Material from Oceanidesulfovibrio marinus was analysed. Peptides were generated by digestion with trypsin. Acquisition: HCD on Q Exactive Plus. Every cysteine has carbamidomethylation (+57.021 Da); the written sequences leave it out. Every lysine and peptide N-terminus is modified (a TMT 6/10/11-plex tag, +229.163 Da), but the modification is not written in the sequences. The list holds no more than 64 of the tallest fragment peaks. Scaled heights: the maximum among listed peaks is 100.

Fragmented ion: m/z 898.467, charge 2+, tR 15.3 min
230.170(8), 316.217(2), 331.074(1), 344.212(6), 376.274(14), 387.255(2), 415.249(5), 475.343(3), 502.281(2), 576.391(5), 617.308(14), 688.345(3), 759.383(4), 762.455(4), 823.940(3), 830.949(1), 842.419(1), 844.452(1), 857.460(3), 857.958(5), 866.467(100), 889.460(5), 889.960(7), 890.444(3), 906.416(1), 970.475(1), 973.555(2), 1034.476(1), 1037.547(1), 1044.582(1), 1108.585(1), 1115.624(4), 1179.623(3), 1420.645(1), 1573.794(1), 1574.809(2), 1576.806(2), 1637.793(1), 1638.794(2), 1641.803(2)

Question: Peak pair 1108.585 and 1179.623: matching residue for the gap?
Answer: The gap amounts to 71.038; the matching residue is alanine (A) at residue mass 71.037.

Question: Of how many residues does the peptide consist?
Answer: 13 residues long.

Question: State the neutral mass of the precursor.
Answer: The m/z less the proton mass (1.00728), all multiplied by 2, is 1794.919 Da.

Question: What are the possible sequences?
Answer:
1) NASDAAM(ox)QGETVK (99%)

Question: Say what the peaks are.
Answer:
- 230.17: cleaved tag
- 316.22: a1
- 344.21: b1
- 376.27: y1
- 387.26: a2
- 415.25: b2
- 475.34: y2
- 502.28: b3
- 576.39: y3
- 617.31: b4
- 688.35: b5
- 759.38: b6
- 762.46: y5
- 842.42: b7-CH4SO
- 866.47: precursor-CH4SO++
- 889.46: precursor-H2O++
- 889.96: precursor-NH3++
- 906.42: b7
- 970.48: b8-CH4SO
- 973.56: y7-CH4SO
- 1034.48: b8
- 1037.55: y7
- 1044.58: y8-CH4SO
- 1108.59: y8
- 1115.62: y9-CH4SO
- 1179.62: y9
- 1420.65: b12

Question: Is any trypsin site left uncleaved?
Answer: Zero.

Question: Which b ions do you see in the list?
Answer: b1, b2, b3, b4, b5, b6, b7, b8 and b12.